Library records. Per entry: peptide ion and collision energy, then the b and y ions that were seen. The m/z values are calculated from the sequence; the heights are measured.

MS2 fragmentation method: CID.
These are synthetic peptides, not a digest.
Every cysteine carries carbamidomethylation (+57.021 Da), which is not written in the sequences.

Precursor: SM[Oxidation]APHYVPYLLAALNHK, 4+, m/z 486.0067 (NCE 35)
```
[147.113,17] y1
[171.104,38] y4³⁺
[194.783,2] y5³⁺
[235.075,65] b2
[256.153,22] y4²⁺
[256.157,22] y7³⁺
[270.615,46] b5²⁺
[284.172,36] y2
[291.672,37] y5²⁺
[293.852,15] y8³⁺
[306.112,24] b3
[327.190,111] y6²⁺
[348.206,7] y9³⁺
[352.147,86] b6²⁺
[380.557,59] y10³⁺
[383.732,117] y7²⁺
[398.215,60] y3
[401.681,64] b7²⁺
[403.165,16] b4
[440.274,39] y8²⁺
[450.208,66] b8²⁺
[467.934,391] y12³⁺
[511.299,105] y4
[513.621,423] y13³⁺
[521.806,20] y9²⁺
[531.739,91] b9²⁺
[540.224,58] b5
[545.972,134] y14³⁺
[569.651,1000] y15³⁺
[582.336,157] y5
[588.281,211] b10²⁺
[598.971,33] b16³⁺
[618.663,171] y16³⁺
[619.866,90] y11²⁺
[644.823,160] b11²⁺
[653.373,199] y6
[680.342,21] b12²⁺
[701.398,121] y12²⁺
[703.287,18] b6
[715.860,33] b13²⁺
[766.457,38] y7
[769.928,35] y13²⁺
[772.403,12] b14²⁺
[802.355,23] b7
[818.454,8] y14²⁺
[829.424,7] b15²⁺
[879.541,3] y8
[899.408,2] b8
[1062.471,30] b9
[1139.657,1] y10
[1175.555,14] b10
[1359.677,1] b12
```

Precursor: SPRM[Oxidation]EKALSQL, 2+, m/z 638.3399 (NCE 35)
```
[185.092,2] b2
[260.160,128] y2
[309.139,3] b5²⁺
[330.208,98] y6²⁺
[341.193,77] b3
[347.193,268] y3
[373.187,21] b6²⁺
[460.277,128] y4
[465.247,135] b8²⁺
[468.247,57] y8²⁺
[488.229,38] b4
[508.763,146] b9²⁺
[531.314,195] y5
[546.298,418] y9²⁺
[572.793,1000] b10²⁺
[594.824,106] y10²⁺
[617.271,251] b5
[659.409,129] y6
[745.366,367] b6
[788.451,35] y7
[816.403,436] b7
[929.487,802] b8
[935.487,66] y8
[1016.519,184] b9
```

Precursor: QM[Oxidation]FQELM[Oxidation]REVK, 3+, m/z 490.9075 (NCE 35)
```
[147.113,23] y1
[188.116,2] y3²⁺
[246.181,236] y2
[266.166,9] y4²⁺
[276.101,96] b2
[339.684,42] y5²⁺
[375.224,21] y3
[396.226,199] y6²⁺
[423.170,43] b3
[460.747,344] y7²⁺
[524.776,329] y8²⁺
[531.325,16] y4
[548.749,25] b8²⁺
[551.228,20] b4
[598.311,1000] y9²⁺
[613.271,240] b9²⁺
[671.828,50] y10²⁺
[678.360,27] y5
[680.271,22] b5
[791.444,4] y6
[793.355,4] b6
[940.390,1] b7
[1195.614,3] y9
```

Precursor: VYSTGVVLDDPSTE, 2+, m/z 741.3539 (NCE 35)
```
[249.108,15] y2
[263.139,6] b2
[336.140,2] y3
[350.171,25] b3
[433.193,95] y4
[451.219,5] b4
[508.240,16] b5
[548.220,153] y5
[607.309,299] b6
[663.247,277] y6
[706.377,552] b7
[776.331,1000] y7
[819.461,232] b8
[875.399,479] y8
[934.488,201] b9
[974.468,11] y9
[1031.489,27] y10
[1049.515,101] b10
[1132.537,49] y11
[1146.568,5] b11
[1219.569,5] y12
[1233.600,28] b12
[1334.647,41] b13
[1382.632,1] y13
```

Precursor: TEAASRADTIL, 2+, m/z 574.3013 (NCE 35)
```
[231.098,103] b2
[245.186,94] y2
[302.135,51] b3
[344.175,4] b7²⁺
[344.703,4] y6²⁺
[346.234,43] y3
[373.172,67] b4
[388.219,9] y7²⁺
[452.212,156] b9²⁺
[460.204,11] b5
[461.261,29] y4
[508.754,1000] b10²⁺
[523.777,14] y10²⁺
[532.298,20] y5
[616.305,70] b6
[687.342,62] b7
[688.399,38] y6
[775.431,103] y7
[802.369,137] b8
[846.468,69] y8
[903.417,413] b9
[917.505,230] y9
[1016.501,129] b10
```